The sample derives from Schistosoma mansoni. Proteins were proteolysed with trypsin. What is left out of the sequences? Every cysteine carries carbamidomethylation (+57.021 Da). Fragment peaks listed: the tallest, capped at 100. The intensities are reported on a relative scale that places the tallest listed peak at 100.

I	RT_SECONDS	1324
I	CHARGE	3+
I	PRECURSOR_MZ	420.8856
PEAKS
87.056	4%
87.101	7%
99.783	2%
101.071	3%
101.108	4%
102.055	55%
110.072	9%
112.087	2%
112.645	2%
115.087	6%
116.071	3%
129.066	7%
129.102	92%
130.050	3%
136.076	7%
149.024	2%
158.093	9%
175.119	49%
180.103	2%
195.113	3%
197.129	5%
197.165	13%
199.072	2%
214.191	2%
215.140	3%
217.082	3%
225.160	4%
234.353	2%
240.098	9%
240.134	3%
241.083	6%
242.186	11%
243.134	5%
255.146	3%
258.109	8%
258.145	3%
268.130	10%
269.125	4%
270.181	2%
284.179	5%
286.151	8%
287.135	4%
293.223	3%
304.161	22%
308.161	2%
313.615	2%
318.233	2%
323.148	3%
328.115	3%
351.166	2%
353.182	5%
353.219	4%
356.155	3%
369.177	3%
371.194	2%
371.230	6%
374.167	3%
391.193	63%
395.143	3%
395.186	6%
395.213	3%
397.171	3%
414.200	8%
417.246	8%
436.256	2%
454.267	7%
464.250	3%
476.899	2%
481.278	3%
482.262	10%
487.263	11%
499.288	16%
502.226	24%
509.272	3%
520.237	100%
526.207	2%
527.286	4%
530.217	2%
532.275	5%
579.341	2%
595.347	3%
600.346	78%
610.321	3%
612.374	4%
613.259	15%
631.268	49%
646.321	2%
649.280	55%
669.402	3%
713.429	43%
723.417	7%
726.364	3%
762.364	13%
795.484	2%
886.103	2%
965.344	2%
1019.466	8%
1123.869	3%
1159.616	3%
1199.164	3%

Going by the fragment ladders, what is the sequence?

Charge 3+ and m/z 420.8856 put the neutral mass of the precursor at 1259.635 Da.

Beginning at water plus a proton (19.018), read the y ions from the C-terminus:
y1 175.119: +156.101 = R
y2 304.161: +129.042 = E
y3 391.193: +87.032 = S
y4 520.237: +129.044 = E
y5 649.280: +129.043 = E
y6 762.364: +113.084 = L/I
y8 1019.466: +257.102 = maybe A + W, or C(+57.02) + P, or E + Q; order not shown
Remaining mass between the last y ion and MH+: 241.18 = maybe K + L/I; order not shown

Take a proton (1.007) as the start and read the b series from the N-terminus:
b2 242.186: +241.179 = maybe K + L/I; order not shown
b3 371.230: +129.044 = E
b4 499.288: +128.058 = Q
b5 612.374: +113.086 = L/I

These steps get as far as [241.179]EQLEESER, leaving the gaps open. L = Leu or Ile.

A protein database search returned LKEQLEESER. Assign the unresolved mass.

LK weighs 241.179, for the gap of 241.179.
Total: 1259.636 Da calculated, 1259.635 Da from the precursor.

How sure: 0.98
Fragment ions:
Imm-Q	101.07
Imm-K	101.11
Imm-E	102.06
Imm-R-NH3	112.09
y1-NH3	158.09
y1	175.12
int(ES-H2O)	199.07
a2	214.19
int(LE-CO)	215.14
int(ES)	217.08
b2-NH3	225.16
int(EQ-H2O)	240.10
int(KE-H2O)	240.13
b2	242.19
int(LE)	243.13
int(EQ)	258.11
int(KE)	258.15
y2-H2O	286.15
y2-NH3	287.14
y2	304.16
int(EQL-H2O)	353.18
b3-H2O	353.22
int(EQL)	371.19
b3	371.23
y3-NH3	374.17
y3	391.19
b4-H2O	481.28
b4-NH3	482.26
b4	499.29
y4-H2O	502.23
y4	520.24
b5-NH3	595.35
b5	612.37
y5-H2O	631.27
y5	649.28
y6	762.36
y8	1019.47